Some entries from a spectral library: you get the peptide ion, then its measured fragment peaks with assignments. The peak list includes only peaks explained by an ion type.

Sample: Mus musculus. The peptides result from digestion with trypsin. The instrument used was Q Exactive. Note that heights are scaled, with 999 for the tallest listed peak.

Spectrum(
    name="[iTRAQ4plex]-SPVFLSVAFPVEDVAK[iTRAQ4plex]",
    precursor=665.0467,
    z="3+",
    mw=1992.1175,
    mz=[120.081, 145.108, 169.134, 183.113, 187.108, 197.128, 201.123, 232.141, 291.214, 326.171, 344.145, 344.197, 362.252, 400.268, 428.263, 441.198, 451.260, 461.320, 516.286, 547.337, 575.331, 576.345, 687.376, 688.416, 705.391, 757.437, 775.448, 804.461, 856.505, 874.519, 901.512, 945.553, 1048.578],
    int=[696, 145, 452, 75, 52, 218, 57, 112, 587, 118, 52, 75, 623, 66, 405, 237, 169, 376, 52, 93, 615, 336, 99, 398, 484, 999, 480, 213, 301, 72, 820, 265, 109],
    ann=["immonium F", "intact tag", "int(PV-CO)", "int(LS-H2O)", "int(SV)", "int(PV)", "int(LS)", "b1", "y1", "int(PVE)", "int(VED)", "y5-H2O++", "y2", "a3", "b3", "int(PVED)", "y7++", "y3", "y8-NH3++", "a4", "b4", "y4", "y5-H2O", "b5", "y5", "b6-H2O", "b6", "y6", "b7-H2O", "b7", "y7", "b8", "y8"]
)
Estimated probability: 99%

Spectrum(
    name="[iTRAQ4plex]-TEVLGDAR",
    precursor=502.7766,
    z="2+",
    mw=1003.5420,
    mz=[112.087, 145.108, 158.092, 175.119, 218.161, 229.129, 246.156, 347.204, 375.199, 401.177, 446.273, 474.268, 531.290, 587.352, 630.354, 759.400],
    int=[35, 357, 127, 420, 100, 80, 999, 34, 207, 30, 58, 174, 61, 46, 87, 164],
    ann=["immonium R-NH3", "intact tag", "y1-NH3", "y1", "a1", "y2-NH3", "b1", "a2", "b2", "y4-NH3", "a3", "b3", "y5", "b4", "y6", "b6"]
)
Estimated probability: 99%

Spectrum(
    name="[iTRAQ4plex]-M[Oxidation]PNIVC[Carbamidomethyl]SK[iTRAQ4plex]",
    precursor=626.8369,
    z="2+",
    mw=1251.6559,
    mz=[145.108, 291.214, 292.145, 325.187, 378.247, 424.254, 439.242, 538.278, 552.326, 594.836, 637.346, 750.431, 864.476, 961.526],
    int=[690, 424, 499, 229, 381, 100, 119, 916, 128, 474, 641, 195, 124, 999],
    ann=["intact tag", "y1", "b1", "int(PNI)", "y2", "int(PNIV)", "b3-CH4SO", "y3", "b4-CH4SO", "precursor-CH4SO++", "y4", "y5", "y6", "y7"]
)
Estimated probability: 99%